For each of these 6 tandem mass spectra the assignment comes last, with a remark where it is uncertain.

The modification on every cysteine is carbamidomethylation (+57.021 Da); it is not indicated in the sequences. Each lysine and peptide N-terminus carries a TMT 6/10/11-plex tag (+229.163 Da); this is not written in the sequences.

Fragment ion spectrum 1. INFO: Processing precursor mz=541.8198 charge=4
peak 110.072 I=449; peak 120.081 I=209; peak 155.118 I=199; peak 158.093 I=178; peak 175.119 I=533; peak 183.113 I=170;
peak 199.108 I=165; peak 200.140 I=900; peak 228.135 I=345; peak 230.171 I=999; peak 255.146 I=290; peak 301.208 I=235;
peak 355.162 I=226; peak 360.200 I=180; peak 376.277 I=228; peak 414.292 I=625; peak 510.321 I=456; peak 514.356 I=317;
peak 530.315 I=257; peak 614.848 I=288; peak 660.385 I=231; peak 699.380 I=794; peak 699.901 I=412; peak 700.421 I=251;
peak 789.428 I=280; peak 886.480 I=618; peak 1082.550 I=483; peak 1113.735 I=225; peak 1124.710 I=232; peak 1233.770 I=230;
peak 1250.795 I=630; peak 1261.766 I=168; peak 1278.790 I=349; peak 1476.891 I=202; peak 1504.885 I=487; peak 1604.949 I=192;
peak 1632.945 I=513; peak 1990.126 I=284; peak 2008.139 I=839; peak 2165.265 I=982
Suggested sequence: ARPVMKHPEQIFPR (very likely)
Formula: C93[13C]8H164N26[15N]2O22S
Calculated monoisotopic mass: 2163.2505 Da
Error: -0.2 ppm
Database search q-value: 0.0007
Organism: Homo sapiens
Neutral mass: 2163.250 Da
Assignments:
peak 110.072 I=449 Imm-H; peak 120.081 I=209 Imm-F; peak 155.118 I=199 ?; peak 158.093 I=178 y1-NH3; peak 175.119 I=533 y1; peak 183.113 I=170 ?;
peak 199.108 I=165 ?; peak 200.140 I=900 ?; peak 228.135 I=345 ?; peak 230.171 I=999 intact tag; peak 255.146 I=290 y2-NH3; peak 301.208 I=235 b1;
peak 355.162 I=226 int. PEQ; peak 360.200 I=180 ?; peak 376.277 I=228 ?; peak 414.292 I=625 ?; peak 510.321 I=456 ?; peak 514.356 I=317 ?;
peak 530.315 I=257 ?; peak 614.848 I=288 ?; peak 660.385 I=231 y5; peak 699.380 I=794 ?; peak 699.901 I=412 ?; peak 700.421 I=251 ?;
peak 789.428 I=280 y6; peak 886.480 I=618 y7; peak 1082.550 I=483 ?; peak 1113.735 I=225 ?; peak 1124.710 I=232 b6-NH3; peak 1233.770 I=230 ?;
peak 1250.795 I=630 a7; peak 1261.766 I=168 b7-NH3; peak 1278.790 I=349 b7; peak 1476.891 I=202 a9; peak 1504.885 I=487 b9; peak 1604.949 I=192 a10;
peak 1632.945 I=513 b10; peak 1990.126 I=284 ?; peak 2008.139 I=839 ?; peak 2165.265 I=982 ?

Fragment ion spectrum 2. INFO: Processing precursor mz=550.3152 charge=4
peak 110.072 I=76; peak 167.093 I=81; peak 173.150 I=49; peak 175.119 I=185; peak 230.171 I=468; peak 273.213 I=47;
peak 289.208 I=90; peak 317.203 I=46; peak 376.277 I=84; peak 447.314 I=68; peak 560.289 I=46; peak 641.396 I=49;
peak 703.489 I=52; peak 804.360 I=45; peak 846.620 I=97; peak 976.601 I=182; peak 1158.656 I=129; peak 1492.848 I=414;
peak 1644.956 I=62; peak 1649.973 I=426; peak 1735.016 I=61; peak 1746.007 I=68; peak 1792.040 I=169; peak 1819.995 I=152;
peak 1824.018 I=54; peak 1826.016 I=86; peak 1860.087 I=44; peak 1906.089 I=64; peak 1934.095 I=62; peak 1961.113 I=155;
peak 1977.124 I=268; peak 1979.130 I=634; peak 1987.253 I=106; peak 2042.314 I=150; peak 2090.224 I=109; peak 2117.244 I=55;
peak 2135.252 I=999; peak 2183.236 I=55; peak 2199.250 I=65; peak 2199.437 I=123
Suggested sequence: SM(ox)KGAGTDEKTLTR (very likely)
Formula: C84[13C]12H167N22[15N]3O30S
Calculated monoisotopic mass: 2197.2345 Da
Error: -1.3 ppm
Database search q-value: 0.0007
Organism: Homo sapiens
Neutral mass: 2197.232 Da
Assignments:
peak 110.072 I=76 ?; peak 167.093 I=81 ?; peak 173.150 I=49 ?; peak 175.119 I=185 y1; peak 230.171 I=468 intact tag; peak 273.213 I=47 ?;
peak 289.208 I=90 a1; peak 317.203 I=46 b1; peak 376.277 I=84 ?; peak 447.314 I=68 ?; peak 560.289 I=46 ?; peak 641.396 I=49 ?;
peak 703.489 I=52 ?; peak 804.360 I=45 ?; peak 846.620 I=97 ?; peak 976.601 I=182 y6; peak 1158.656 I=129 b8-CH4SO; peak 1492.848 I=414 ?;
peak 1644.956 I=62 b10-CH4SO; peak 1649.973 I=426 ?; peak 1735.016 I=61 y12; peak 1746.007 I=68 b11-CH4SO; peak 1792.040 I=169 ?; peak 1819.995 I=152 ?;
peak 1824.018 I=54 ?; peak 1826.016 I=86 ?; peak 1860.087 I=44 ?; peak 1906.089 I=64 b12-NH3; peak 1934.095 I=62 ?; peak 1961.113 I=155 ?;
peak 1977.124 I=268 ?; peak 1979.130 I=634 ?; peak 1987.253 I=106 ?; peak 2042.314 I=150 ?; peak 2090.224 I=109 ?; peak 2117.244 I=55 ?;
peak 2135.252 I=999 ?; peak 2183.236 I=55 ?; peak 2199.250 I=65 ?; peak 2199.437 I=123 ?

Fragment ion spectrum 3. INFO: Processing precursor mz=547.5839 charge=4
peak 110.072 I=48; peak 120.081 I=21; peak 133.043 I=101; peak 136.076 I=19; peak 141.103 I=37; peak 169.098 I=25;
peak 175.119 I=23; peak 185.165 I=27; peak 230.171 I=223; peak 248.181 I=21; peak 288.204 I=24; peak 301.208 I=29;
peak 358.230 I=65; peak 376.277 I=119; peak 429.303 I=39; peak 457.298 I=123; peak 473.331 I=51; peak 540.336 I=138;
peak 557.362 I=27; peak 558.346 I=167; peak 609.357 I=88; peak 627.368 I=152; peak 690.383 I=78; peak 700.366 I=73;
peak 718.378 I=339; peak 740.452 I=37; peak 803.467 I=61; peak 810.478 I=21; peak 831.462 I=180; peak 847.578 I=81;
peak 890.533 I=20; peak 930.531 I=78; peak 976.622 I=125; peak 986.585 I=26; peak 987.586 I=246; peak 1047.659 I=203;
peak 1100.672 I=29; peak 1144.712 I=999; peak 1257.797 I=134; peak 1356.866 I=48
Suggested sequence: AGVTCIVLPAENKK (near certain)
Formula: C89[13C]12H174N21[15N]3O26S
Calculated monoisotopic mass: 2186.3065 Da
Error: -0.0 ppm
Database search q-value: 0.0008
Organism: Homo sapiens
Neutral mass: 2186.306 Da
Assignments:
peak 110.072 I=48 ?; peak 120.081 I=21 ?; peak 133.043 I=101 Imm-C(cam); peak 136.076 I=19 ?; peak 141.103 I=37 int. PA-CO; peak 169.098 I=25 int. PA;
peak 175.119 I=23 ?; peak 185.165 I=27 ?; peak 230.171 I=223 intact tag; peak 248.181 I=21 ?; peak 288.204 I=24 ?; peak 301.208 I=29 b1;
peak 358.230 I=65 b2; peak 376.277 I=119 y1; peak 429.303 I=39 a3; peak 457.298 I=123 b3; peak 473.331 I=51 ?; peak 540.336 I=138 b4-H2O;
peak 557.362 I=27 ?; peak 558.346 I=167 b4; peak 609.357 I=88 ?; peak 627.368 I=152 ?; peak 690.383 I=78 a5; peak 700.366 I=73 b5-H2O;
peak 718.378 I=339 b5; peak 740.452 I=37 ?; peak 803.467 I=61 a6; peak 810.478 I=21 ?; peak 831.462 I=180 b6; peak 847.578 I=81 y3;
peak 890.533 I=20 ?; peak 930.531 I=78 b7; peak 976.622 I=125 y4; peak 986.585 I=26 ?; peak 987.586 I=246 ?; peak 1047.659 I=203 y5;
peak 1100.672 I=29 ?; peak 1144.712 I=999 y6; peak 1257.797 I=134 y7; peak 1356.866 I=48 y8

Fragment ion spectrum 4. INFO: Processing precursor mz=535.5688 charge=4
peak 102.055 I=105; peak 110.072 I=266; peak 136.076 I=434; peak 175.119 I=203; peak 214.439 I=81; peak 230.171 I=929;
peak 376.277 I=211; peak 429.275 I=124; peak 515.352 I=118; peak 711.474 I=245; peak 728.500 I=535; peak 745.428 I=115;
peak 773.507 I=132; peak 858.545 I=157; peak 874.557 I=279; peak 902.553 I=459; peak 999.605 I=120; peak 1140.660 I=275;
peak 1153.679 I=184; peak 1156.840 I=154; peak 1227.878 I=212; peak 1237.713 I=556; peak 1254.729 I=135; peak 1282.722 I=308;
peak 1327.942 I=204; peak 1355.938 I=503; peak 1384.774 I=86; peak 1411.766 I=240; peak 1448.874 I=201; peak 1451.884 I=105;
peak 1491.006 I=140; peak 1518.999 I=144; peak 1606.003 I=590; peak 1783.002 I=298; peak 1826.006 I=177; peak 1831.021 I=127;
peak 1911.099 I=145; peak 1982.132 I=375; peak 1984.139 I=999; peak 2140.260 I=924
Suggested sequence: WKEPPGEEPVRK (near certain)
Formula: C90[13C]12H162N21[15N]3O25
Calculated monoisotopic mass: 2138.2457 Da
Error: +0.2 ppm
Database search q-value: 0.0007
Organism: Homo sapiens
Neutral mass: 2138.246 Da
Assignments:
peak 102.055 I=105 Imm-E; peak 110.072 I=266 ?; peak 136.076 I=434 ?; peak 175.119 I=203 ?; peak 214.439 I=81 ?; peak 230.171 I=929 intact tag;
peak 376.277 I=211 y1; peak 429.275 I=124 y5^2; peak 515.352 I=118 y2-NH3; peak 711.474 I=245 y4-NH3; peak 728.500 I=535 y4; peak 745.428 I=115 ?;
peak 773.507 I=132 b2; peak 858.545 I=157 ?; peak 874.557 I=279 a3; peak 902.553 I=459 b3; peak 999.605 I=120 b4; peak 1140.660 I=275 y8;
peak 1153.679 I=184 b6; peak 1156.840 I=154 ?; peak 1227.878 I=212 ?; peak 1237.713 I=556 y9; peak 1254.729 I=135 a7; peak 1282.722 I=308 b7;
peak 1327.942 I=204 ?; peak 1355.938 I=503 ?; peak 1384.774 I=86 ?; peak 1411.766 I=240 b8; peak 1448.874 I=201 ?; peak 1451.884 I=105 ?;
peak 1491.006 I=140 ?; peak 1518.999 I=144 ?; peak 1606.003 I=590 ?; peak 1783.002 I=298 ?; peak 1826.006 I=177 ?; peak 1831.021 I=127 ?;
peak 1911.099 I=145 ?; peak 1982.132 I=375 ?; peak 1984.139 I=999 ?; peak 2140.260 I=924 ?

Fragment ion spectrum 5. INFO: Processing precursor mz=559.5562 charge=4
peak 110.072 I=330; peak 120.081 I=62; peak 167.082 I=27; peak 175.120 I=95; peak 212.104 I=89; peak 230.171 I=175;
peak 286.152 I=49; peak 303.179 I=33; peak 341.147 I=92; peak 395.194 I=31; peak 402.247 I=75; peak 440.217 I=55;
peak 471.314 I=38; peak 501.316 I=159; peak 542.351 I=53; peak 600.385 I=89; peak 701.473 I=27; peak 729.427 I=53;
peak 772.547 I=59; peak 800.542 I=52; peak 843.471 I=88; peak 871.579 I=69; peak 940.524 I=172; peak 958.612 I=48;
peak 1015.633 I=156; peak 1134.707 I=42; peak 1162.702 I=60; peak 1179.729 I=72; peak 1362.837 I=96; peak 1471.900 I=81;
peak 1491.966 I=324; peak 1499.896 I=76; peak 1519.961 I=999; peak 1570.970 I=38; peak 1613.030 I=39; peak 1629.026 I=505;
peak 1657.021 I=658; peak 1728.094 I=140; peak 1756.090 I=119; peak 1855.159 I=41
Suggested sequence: LGAAPEEESAYVAGEKR (toss-up)
Neutral mass: 2234.196 Da
Assignments:
peak 110.072 I=330 ?; peak 120.081 I=62 ?; peak 167.082 I=27 ?; peak 175.120 I=95 y1; peak 212.104 I=89 ?; peak 230.171 I=175 intact tag;
peak 286.152 I=49 ?; peak 303.179 I=33 ?; peak 341.147 I=92 ?; peak 395.194 I=31 ?; peak 402.247 I=75 ?; peak 440.217 I=55 ?;
peak 471.314 I=38 b3; peak 501.316 I=159 ?; peak 542.351 I=53 b4; peak 600.385 I=89 ?; peak 701.473 I=27 ?; peak 729.427 I=53 ?;
peak 772.547 I=59 ?; peak 800.542 I=52 ?; peak 843.471 I=88 ?; peak 871.579 I=69 ?; peak 940.524 I=172 ?; peak 958.612 I=48 ?;
peak 1015.633 I=156 ?; peak 1134.707 I=42 ?; peak 1162.702 I=60 ?; peak 1179.729 I=72 ?; peak 1362.837 I=96 ?; peak 1471.900 I=81 ?;
peak 1491.966 I=324 ?; peak 1499.896 I=76 ?; peak 1519.961 I=999 ?; peak 1570.970 I=38 ?; peak 1613.030 I=39 ?; peak 1629.026 I=505 ?;
peak 1657.021 I=658 ?; peak 1728.094 I=140 ?; peak 1756.090 I=119 ?; peak 1855.159 I=41 ?

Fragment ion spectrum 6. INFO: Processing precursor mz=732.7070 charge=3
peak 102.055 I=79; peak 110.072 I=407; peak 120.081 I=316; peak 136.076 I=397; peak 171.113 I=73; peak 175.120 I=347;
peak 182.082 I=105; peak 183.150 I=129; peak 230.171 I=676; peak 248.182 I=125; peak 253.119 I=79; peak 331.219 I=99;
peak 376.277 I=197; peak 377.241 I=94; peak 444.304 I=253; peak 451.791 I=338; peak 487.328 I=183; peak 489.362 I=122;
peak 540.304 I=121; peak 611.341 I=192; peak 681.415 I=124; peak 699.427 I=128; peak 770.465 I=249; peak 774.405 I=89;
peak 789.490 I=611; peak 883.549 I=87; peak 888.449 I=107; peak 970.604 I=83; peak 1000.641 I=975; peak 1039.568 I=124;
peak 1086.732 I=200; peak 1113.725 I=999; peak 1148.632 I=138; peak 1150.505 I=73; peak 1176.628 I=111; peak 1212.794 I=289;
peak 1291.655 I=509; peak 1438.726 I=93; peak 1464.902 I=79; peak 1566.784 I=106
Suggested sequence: TIPGTALVEM(ox)GDEYAVER (very likely)
Formula: C92[13C]4H155N22[15N]O33S
Calculated monoisotopic mass: 2195.0983 Da
Error: +0.4 ppm
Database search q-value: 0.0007
Organism: Homo sapiens
Neutral mass: 2195.099 Da
Assignments:
peak 102.055 I=79 Imm-E; peak 110.072 I=407 ?; peak 120.081 I=316 ?; peak 136.076 I=397 Imm-Y; peak 171.113 I=73 ?; peak 175.120 I=347 y1;
peak 182.082 I=105 ?; peak 183.150 I=129 ?; peak 230.171 I=676 intact tag; peak 248.182 I=125 ?; peak 253.119 I=79 ?; peak 331.219 I=99 b1;
peak 376.277 I=197 ?; peak 377.241 I=94 ?; peak 444.304 I=253 b2; peak 451.791 I=338 ?; peak 487.328 I=183 ?; peak 489.362 I=122 ?;
peak 540.304 I=121 ?; peak 611.341 I=192 ?; peak 681.415 I=124 b5-H2O; peak 699.427 I=128 b5; peak 770.465 I=249 b6; peak 774.405 I=89 ?;
peak 789.490 I=611 ?; peak 883.549 I=87 b7; peak 888.449 I=107 ?; peak 970.604 I=83 ?; peak 1000.641 I=975 ?; peak 1039.568 I=124 ?;
peak 1086.732 I=200 ?; peak 1113.725 I=999 ?; peak 1148.632 I=138 ?; peak 1150.505 I=73 y10-CH4SO; peak 1176.628 I=111 ?; peak 1212.794 I=289 ?;
peak 1291.655 I=509 ?; peak 1438.726 I=93 ?; peak 1464.902 I=79 ?; peak 1566.784 I=106 ?

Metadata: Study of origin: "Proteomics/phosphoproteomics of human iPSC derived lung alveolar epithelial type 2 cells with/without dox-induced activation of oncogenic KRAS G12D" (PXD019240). Source organism: Homo sapiens. Digestion of the proteins employed trypsin. The mass spectrometer used for acquisition was Q Exactive HF-X. Note that fragments of known charge are reported as if singly charged.